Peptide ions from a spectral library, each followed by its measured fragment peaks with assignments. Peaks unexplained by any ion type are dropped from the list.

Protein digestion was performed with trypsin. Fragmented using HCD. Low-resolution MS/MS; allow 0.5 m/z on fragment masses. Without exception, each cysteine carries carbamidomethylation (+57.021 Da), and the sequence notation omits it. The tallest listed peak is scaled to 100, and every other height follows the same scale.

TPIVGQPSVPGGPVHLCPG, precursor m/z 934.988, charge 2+
m/z: 171.1 relInt: 16 ion: a(2); m/z: 173.1 relInt: 10 ion: y(2); m/z: 199.1 relInt: 26 ion: b(2); m/z: 294.1 relInt: 15 ion: b(3)-H2O; m/z: 312.2 relInt: 59 ion: b(3);
m/z: 315.2 relInt: 7 ion: y(3)-H2O; m/z: 333.1 relInt: 13 ion: y(3); m/z: 383.2 relInt: 13 ion: a(4); m/z: 393.2 relInt: 11 ion: b(4)-H2O; m/z: 411.2 relInt: 35 ion: b(4);
m/z: 412.3 relInt: 8 ion: b(4) M+1; m/z: 450.1 relInt: 9 ion: b(5)-H2O; m/z: 468.2 relInt: 10 ion: b(5); m/z: 545.3 relInt: 27 ion: y(11)^2+; m/z: 568.3 relInt: 9 ion: a(6);
m/z: 578.3 relInt: 12 ion: b(6)-H2O; m/z: 583.3 relInt: 15 ion: y(5); m/z: 596.4 relInt: 20 ion: b(6); m/z: 597.3 relInt: 7 ion: b(6) M+1; m/z: 779.3 relInt: 7 ion: y(7);
m/z: 818.4 relInt: 40 ion: y(8)-H2O; m/z: 819.3 relInt: 7 ion: y(8)-H2O M+1; m/z: 836.4 relInt: 9 ion: y(8); m/z: 861.5 relInt: 7 ion: b(9)-H2O; m/z: 879.4 relInt: 8 ion: b(9);
m/z: 990.5 relInt: 100 ion: y(10); m/z: 991.4 relInt: 33 ion: y(10) M+1; m/z: 1073.6 relInt: 13 ion: b(12)-NH3; m/z: 1089.6 relInt: 9 ion: y(11); m/z: 1273.7 relInt: 70 ion: y(13);
m/z: 1274.6 relInt: 31 ion: y(13) M+1; m/z: 1286.7 relInt: 9 ion: b(14); m/z: 1458.8 relInt: 22 ion: y(15); m/z: 1459.7 relInt: 8 ion: y(15) M+1; m/z: 1557.7 relInt: 8 ion: y(16)
ID confidence: 0.99

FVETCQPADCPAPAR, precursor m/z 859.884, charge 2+
m/z: 219.1 relInt: 38 ion: a(2); m/z: 247.1 relInt: 16 ion: b(2); m/z: 326.1 relInt: 4 ion: y(3)-NH3; m/z: 343.2 relInt: 5 ion: y(3); m/z: 376.3 relInt: 9 ion: b(3);
m/z: 494.2 relInt: 10 ion: y(5)-NH3; m/z: 511.2 relInt: 20 ion: y(5); m/z: 619.3 relInt: 5 ion: b(5)-H2O; m/z: 671.3 relInt: 45 ion: y(6); m/z: 672.1 relInt: 6 ion: y(6) M+1;
m/z: 786.4 relInt: 10 ion: y(7); m/z: 787.4 relInt: 4 ion: y(7) M+1; m/z: 857.3 relInt: 8 ion: y(8); m/z: 954.4 relInt: 100 ion: y(9); m/z: 1065.5 relInt: 13 ion: y(10)-NH3;
m/z: 1066.5 relInt: 5 ion: y(10)-NH3 M+1; m/z: 1082.6 relInt: 9 ion: y(10); m/z: 1083.4 relInt: 5 ion: y(10) M+1; m/z: 1242.5 relInt: 19 ion: y(11); m/z: 1343.6 relInt: 21 ion: y(12);
m/z: 1454.7 relInt: 4 ion: y(13)-H2O; m/z: 1472.5 relInt: 9 ion: y(13); m/z: 1473.4 relInt: 5 ion: y(13) M+1
ID confidence: 0.99